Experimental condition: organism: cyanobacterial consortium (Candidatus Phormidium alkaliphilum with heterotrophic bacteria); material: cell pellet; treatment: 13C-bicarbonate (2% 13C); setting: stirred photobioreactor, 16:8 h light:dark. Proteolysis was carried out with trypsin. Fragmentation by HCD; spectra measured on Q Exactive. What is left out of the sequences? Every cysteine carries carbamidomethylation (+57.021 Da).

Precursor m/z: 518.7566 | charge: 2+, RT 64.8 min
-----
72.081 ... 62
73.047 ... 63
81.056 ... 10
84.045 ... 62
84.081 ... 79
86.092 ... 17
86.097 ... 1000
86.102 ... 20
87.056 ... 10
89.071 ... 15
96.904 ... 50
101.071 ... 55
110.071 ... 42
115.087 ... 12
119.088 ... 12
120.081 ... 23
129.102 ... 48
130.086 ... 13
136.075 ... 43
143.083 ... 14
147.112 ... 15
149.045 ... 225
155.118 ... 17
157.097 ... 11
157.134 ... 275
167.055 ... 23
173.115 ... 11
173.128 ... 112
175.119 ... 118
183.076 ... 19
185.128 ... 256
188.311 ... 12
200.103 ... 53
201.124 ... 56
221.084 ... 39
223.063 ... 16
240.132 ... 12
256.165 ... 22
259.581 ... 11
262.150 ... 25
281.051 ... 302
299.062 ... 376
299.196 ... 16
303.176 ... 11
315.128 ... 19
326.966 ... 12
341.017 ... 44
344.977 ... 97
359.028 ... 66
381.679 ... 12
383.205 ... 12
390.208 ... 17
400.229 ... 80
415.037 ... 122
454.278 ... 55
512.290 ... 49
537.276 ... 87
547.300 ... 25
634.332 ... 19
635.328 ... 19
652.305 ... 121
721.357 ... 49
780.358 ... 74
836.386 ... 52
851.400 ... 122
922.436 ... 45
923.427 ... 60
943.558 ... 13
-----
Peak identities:
  84.045 immonium Q-NH3
  86.097 immonium L/I
  101.071 immonium Q
  120.081 immonium F
  173.128 a2
  175.119 y1
  201.124 b2
  303.176 y2
  383.205 y3-NH3
  400.229 y3
  547.300 y4
  634.332 y5
  721.357 y6
  836.386 y7
  923.427 y8
ID: LSDSSFPQR
ID confidence: 99%
Modified residues: none
Elemental formula: C44H69N13O16
Calculated monoisotopic mass: 1035.4985 Da
Mass error: +0.1 ppm
Measured neutral mass: 1035.499 Da
Residues whose order the peaks leave open: none